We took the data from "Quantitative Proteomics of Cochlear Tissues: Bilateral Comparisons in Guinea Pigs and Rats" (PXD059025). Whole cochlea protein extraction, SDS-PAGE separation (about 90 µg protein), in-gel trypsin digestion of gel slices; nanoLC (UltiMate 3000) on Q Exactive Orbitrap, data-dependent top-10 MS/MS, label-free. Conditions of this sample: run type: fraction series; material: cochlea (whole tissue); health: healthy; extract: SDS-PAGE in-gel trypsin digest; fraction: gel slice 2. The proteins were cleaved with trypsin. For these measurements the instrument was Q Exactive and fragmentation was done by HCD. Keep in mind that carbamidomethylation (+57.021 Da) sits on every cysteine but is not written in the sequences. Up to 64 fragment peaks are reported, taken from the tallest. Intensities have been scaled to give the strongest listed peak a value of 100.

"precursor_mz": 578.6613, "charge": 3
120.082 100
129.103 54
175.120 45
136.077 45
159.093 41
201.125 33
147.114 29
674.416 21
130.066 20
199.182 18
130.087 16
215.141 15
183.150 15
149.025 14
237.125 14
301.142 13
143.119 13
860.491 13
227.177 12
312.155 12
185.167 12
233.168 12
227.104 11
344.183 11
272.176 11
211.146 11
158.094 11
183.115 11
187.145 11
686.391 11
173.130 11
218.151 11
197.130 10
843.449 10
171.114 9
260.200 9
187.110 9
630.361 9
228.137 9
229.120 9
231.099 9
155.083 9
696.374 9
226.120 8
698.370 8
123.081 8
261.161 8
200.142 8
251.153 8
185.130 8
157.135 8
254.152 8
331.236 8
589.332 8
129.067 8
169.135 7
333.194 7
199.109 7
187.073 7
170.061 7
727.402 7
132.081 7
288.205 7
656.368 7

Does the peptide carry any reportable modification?
No, none to report.

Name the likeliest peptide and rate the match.
LKGEEVAFWTELLAK
Confidence: secure, 99%

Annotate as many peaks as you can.
imm(F) 120.082
y(1)-18 129.103
y(1)-17 130.087
y(1) 147.114
imm(W) 159.093
y(2)-18 200.142
y(2)-17 201.125
y(2) 218.151
y(3) 331.236
internal TEL 344.183
y(10)^2 589.332
b(6) 656.368
y(6) 674.416
b(7) 727.402
y(7) 860.491

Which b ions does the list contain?
b6 and b7.